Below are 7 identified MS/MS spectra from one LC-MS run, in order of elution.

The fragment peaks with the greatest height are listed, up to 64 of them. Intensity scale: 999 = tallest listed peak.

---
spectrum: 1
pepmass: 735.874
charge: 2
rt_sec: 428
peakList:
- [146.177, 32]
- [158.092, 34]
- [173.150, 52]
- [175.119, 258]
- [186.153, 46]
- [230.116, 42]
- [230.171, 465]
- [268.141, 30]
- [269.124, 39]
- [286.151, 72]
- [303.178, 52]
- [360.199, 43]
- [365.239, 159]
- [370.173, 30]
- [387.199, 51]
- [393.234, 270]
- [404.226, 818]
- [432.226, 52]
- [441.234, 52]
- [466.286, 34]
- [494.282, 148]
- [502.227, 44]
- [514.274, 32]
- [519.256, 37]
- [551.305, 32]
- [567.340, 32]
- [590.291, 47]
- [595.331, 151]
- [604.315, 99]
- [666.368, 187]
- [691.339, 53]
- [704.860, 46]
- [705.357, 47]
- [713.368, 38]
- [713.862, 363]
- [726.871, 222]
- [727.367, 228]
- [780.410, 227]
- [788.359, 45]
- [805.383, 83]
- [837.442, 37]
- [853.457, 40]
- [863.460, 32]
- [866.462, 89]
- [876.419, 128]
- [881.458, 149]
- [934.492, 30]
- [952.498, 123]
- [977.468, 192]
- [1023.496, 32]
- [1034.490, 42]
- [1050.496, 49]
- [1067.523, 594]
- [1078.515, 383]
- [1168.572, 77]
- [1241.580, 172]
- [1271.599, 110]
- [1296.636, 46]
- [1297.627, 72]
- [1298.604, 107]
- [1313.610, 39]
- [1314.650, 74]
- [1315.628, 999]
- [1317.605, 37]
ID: (tmt)-YTTANTADTQR
How sure: confident
Intensity explained: 65% | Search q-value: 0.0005 | Observed mass: 1469.733 Da | Residues whose order the peaks leave open: none
Assigned peaks: y1-NH3+ (158.092); y1+ (175.119); int(TQ) (230.116); intact tag (230.171); y2-NH3+ (286.151); y2+ (303.178); a1+ (365.239); y3-NH3+ (387.199); b1+ (393.234); y3+ (404.226); a2+ (466.286); b2+ (494.282); y4-NH3+ (502.227); y4+ (519.256); a3+ (567.340); y5+ (590.291); b3+ (595.331); b4+ (666.368); y6+ (691.339); precursor-H2O++ (726.871); precursor-NH3++ (727.367); b5+ (780.410); y7-NH3+ (788.359); y7+ (805.383); y8+ (876.419); b6+ (881.458); b7-H2O+ (934.492); b7+ (952.498); y9+ (977.468); b8-NH3+ (1050.496); b8+ (1067.523); y10+ (1078.515); b9+ (1168.572); b10+ (1296.636)

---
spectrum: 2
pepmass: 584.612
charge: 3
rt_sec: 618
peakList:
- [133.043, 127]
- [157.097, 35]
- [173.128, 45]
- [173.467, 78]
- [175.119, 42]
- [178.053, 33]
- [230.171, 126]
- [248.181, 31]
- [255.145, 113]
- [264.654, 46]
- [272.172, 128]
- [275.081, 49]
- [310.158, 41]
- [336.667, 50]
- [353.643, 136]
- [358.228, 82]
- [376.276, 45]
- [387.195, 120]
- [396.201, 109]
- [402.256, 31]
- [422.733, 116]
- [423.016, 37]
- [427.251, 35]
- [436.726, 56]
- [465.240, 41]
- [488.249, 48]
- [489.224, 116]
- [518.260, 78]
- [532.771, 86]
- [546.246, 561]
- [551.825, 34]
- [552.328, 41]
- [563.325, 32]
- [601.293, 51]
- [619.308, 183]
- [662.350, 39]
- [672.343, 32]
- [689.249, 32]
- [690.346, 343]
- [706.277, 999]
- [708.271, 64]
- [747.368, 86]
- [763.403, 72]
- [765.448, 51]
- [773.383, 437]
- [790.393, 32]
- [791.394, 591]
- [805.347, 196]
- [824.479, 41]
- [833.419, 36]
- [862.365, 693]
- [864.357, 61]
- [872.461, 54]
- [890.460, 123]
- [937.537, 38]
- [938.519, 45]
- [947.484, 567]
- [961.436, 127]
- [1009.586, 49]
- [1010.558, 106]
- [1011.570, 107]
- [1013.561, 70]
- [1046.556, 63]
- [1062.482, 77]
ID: (tmt)-QC(cam)TATVGVC(cam)GGC(cam)PR
How sure: confident
Intensity explained: 75% | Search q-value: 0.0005 | Observed mass: 1750.814 Da | Residues whose order the peaks leave open: G11-C12
Assigned peaks: imm(C(cam)) (133.043); int(VG) (157.097); y1+ (175.119); intact tag (230.171); y2-NH3+ (255.145); y2+ (272.172); int(C(cam)GG) (275.081); y6++ (353.643); b1+ (358.228); y4+ (489.224); b2+ (518.260); y5+ (546.246); b3-H2O+ (601.293); b3+ (619.308); a4+ (662.350); y6-NH3+ (689.249); b4+ (690.346); y6+ (706.277); a5+ (763.403); b5-H2O+ (773.383); b5+ (791.394); y7+ (805.347); y8+ (862.365); b6+ (890.460); b7+ (947.484); y9+ (961.436); b8+ (1046.556); y10+ (1062.482)

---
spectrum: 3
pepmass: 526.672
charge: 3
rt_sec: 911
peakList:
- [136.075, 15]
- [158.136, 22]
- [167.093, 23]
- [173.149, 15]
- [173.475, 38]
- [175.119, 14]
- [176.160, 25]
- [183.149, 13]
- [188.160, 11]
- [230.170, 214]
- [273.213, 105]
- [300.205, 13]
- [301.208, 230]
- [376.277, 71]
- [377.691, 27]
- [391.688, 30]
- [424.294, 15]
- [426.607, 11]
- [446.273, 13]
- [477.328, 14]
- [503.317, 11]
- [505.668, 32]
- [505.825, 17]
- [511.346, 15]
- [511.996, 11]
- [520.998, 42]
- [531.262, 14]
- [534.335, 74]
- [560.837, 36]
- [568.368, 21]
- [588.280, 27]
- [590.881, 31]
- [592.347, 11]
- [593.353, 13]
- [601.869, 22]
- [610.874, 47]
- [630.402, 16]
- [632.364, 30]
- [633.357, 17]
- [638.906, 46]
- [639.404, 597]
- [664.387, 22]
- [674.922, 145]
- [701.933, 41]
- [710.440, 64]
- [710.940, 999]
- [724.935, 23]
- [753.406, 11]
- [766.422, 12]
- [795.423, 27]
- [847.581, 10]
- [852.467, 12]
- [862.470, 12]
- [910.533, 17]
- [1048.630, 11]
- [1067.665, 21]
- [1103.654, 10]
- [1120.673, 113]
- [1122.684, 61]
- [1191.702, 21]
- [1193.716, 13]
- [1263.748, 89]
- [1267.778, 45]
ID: (tmt)-APLGYNK(tmt)K(tmt)
How sure: confident
Intensity explained: 40% | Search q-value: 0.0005 | Observed mass: 1576.994 Da | Residues whose order the peaks leave open: N6-K7
Assigned peaks: imm(Y) (136.075); intact tag (230.170); a1+ (273.213); b1+ (301.208); y1+ (376.277); y3++ (424.294); y7+++ (426.607); y4++ (505.825); b3+ (511.346); precursor-NH3+++ (520.998); y5++ (534.335); b4+ (568.368); y6++ (590.881); b7-NH3++ (593.353); b7++ (601.869); y7++ (639.404); y3+ (847.581); y5+ (1067.665)

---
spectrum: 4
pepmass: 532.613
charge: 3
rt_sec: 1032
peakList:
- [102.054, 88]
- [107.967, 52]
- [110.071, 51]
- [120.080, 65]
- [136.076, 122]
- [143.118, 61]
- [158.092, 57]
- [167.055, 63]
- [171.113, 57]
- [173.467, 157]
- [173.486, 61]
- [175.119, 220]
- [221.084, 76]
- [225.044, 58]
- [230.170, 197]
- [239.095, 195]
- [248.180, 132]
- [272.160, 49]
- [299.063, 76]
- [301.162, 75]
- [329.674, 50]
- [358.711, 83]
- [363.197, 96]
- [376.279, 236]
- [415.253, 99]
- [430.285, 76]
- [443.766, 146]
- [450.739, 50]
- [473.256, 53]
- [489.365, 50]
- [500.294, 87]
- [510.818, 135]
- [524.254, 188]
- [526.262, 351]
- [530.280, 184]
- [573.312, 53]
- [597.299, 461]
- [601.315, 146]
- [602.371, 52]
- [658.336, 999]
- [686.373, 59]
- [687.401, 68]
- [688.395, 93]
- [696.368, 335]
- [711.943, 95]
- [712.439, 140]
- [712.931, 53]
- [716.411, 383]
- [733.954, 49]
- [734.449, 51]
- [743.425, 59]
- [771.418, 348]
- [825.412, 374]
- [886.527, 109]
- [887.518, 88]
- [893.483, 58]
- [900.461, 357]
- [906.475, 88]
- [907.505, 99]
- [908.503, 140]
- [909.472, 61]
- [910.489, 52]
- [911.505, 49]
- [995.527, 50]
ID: (tmt)-GDAGAGLEVAYSTR
How sure: confident
Intensity explained: 52% | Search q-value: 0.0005 | Observed mass: 1594.817 Da | Residues whose order the peaks leave open: G1-A3, S12-T13
Assigned peaks: imm(E) (102.054); imm(Y) (136.076); int(GL-CO) (143.118); y1-NH3+ (158.092); int(GL) (171.113); y1+ (175.119); intact tag (230.170); y3+ (363.197); b3+ (473.256); y4+ (526.262); b4+ (530.280); y5+ (597.299); b5+ (601.315); b6+ (658.336); y6+ (696.368); a7+ (743.425); b7+ (771.418); y7+ (825.412); b8+ (900.461)

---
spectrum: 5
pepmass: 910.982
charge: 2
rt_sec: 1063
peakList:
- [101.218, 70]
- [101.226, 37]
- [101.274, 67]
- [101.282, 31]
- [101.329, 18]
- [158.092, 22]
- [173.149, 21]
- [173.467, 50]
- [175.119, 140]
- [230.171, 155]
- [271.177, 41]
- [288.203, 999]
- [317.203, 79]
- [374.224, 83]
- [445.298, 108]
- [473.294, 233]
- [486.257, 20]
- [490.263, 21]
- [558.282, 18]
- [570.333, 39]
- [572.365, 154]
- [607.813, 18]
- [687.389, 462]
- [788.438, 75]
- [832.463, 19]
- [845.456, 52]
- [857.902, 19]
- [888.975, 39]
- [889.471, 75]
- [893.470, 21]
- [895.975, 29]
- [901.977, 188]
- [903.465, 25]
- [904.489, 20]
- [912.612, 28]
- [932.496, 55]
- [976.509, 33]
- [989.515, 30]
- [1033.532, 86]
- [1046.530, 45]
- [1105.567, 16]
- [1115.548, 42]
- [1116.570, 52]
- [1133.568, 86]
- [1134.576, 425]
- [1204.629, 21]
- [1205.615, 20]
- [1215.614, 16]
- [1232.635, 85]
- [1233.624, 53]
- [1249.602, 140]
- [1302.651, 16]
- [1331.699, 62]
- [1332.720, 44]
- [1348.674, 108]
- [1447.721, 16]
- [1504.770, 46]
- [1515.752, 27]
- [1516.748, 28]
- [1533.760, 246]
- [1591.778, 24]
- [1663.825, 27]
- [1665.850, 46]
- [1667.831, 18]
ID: (tmt)-SGVVDTGSGGSVVSDIR
How sure: confident
Intensity explained: 84% | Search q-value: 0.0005 | Observed mass: 1819.949 Da | Residues whose order the peaks leave open: S14-D15
Assigned peaks: y1-NH3+ (158.092); y1+ (175.119); intact tag (230.171); y2-NH3+ (271.177); y2+ (288.203); b1+ (317.203); b2+ (374.224); a3+ (445.298); b3+ (473.294); y4+ (490.263); b4+ (572.365); b5+ (687.389); b6+ (788.438); y8+ (832.463); b7+ (845.456); y9+ (889.471); precursor-H2O++ (901.977); b8+ (932.496); y10+ (976.509); b9+ (989.515); y11+ (1033.532); b10+ (1046.530); a11+ (1105.567); b11-H2O+ (1115.548); y12-H2O+ (1116.570); b11+ (1133.568); y12+ (1134.576); b12+ (1232.635); y13+ (1249.602); b13+ (1331.699); y14+ (1348.674); y16+ (1504.770); b15-H2O+ (1515.752); b15-H2O+ iso1 (1516.748); b15+ (1533.760)

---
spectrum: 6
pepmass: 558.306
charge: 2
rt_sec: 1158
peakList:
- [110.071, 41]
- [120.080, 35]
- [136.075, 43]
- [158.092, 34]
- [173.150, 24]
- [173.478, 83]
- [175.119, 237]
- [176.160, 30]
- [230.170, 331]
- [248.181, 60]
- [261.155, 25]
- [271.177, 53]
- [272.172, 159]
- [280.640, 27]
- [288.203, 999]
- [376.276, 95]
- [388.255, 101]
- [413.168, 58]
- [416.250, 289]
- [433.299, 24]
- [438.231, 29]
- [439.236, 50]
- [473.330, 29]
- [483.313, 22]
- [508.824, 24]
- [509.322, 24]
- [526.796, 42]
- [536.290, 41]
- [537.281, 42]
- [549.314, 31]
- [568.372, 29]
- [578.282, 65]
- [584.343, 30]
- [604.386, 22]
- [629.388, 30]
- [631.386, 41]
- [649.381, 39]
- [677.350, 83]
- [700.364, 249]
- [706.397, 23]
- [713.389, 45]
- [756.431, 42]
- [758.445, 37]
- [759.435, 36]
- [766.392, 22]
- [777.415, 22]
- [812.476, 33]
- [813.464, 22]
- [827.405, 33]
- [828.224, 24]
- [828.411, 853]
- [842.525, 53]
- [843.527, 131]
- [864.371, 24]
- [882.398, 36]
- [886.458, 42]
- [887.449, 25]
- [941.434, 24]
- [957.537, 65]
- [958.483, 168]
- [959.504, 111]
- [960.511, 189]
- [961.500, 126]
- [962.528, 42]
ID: (tmt)-WPAEDIR
How sure: fairly confident
Intensity explained: 56% | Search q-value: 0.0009 | Observed mass: 1114.597 Da | Residues whose order the peaks leave open: P2-A3
Assigned peaks: y1-NH3+ (158.092); y1+ (175.119); intact tag (230.170); y2-NH3+ (271.177); y2+ (288.203); a1+ (388.255); int(PAED) (413.168); b1+ (416.250); b3+ (584.343); y6+ (700.364); b4+ (713.389); b5+ (828.411)

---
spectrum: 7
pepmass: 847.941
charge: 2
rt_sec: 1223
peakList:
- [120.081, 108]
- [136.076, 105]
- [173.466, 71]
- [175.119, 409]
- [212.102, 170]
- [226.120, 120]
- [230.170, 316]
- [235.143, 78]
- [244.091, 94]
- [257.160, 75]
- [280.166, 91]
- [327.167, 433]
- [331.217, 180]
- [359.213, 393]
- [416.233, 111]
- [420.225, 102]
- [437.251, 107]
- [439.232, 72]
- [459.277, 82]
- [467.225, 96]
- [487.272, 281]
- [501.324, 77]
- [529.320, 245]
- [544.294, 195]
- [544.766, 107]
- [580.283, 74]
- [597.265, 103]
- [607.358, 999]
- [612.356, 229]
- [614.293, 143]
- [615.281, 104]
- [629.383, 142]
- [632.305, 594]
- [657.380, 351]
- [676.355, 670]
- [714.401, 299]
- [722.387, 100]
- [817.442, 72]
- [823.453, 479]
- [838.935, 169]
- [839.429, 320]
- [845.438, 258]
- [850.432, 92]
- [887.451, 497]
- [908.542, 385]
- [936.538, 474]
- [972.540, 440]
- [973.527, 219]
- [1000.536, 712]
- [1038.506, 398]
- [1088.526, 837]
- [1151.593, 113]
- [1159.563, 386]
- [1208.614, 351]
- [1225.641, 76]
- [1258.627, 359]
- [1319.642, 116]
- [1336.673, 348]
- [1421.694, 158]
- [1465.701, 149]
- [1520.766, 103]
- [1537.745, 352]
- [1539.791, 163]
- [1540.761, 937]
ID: (tmt)-EQGLGMQDAVYVR
How sure: confident
Intensity explained: 49% | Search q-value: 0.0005 | Observed mass: 1693.867 Da | Residues whose order the peaks leave open: none
Assigned peaks: imm(Y) (136.076); y1+ (175.119); intact tag (230.170); int(QD) (244.091); y2-NH3+ (257.160); a1+ (331.217); b1+ (359.213); y3-NH3+ (420.225); y3+ (437.251); a2+ (459.277); b2+ (487.272); b3+ (544.294); y5+ (607.358); a4+ (629.383); b4+ (657.380); b5+ (714.401); y6+ (722.387); a6+ (817.442); precursor-H2O++ (838.935); precursor-NH3++ (839.429); b6+ (845.438); y9+ (1038.506); b8+ (1088.526); y10+ (1151.593); b9+ (1159.563); y11+ (1208.614); b10+ (1258.627); y12-NH3+ (1319.642); y12+ (1336.673); b11+ (1421.694); b12+ (1520.766)

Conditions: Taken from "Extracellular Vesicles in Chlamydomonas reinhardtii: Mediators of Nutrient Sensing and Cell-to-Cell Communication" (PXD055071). The sample originates from Chlamydomonas reinhardtii. Experimental condition: material: extracellular vesicles from culture medium. For digestion, trypsin was used. Spectra were acquired by HCD fragmentation; the instrument was Orbitrap Fusion.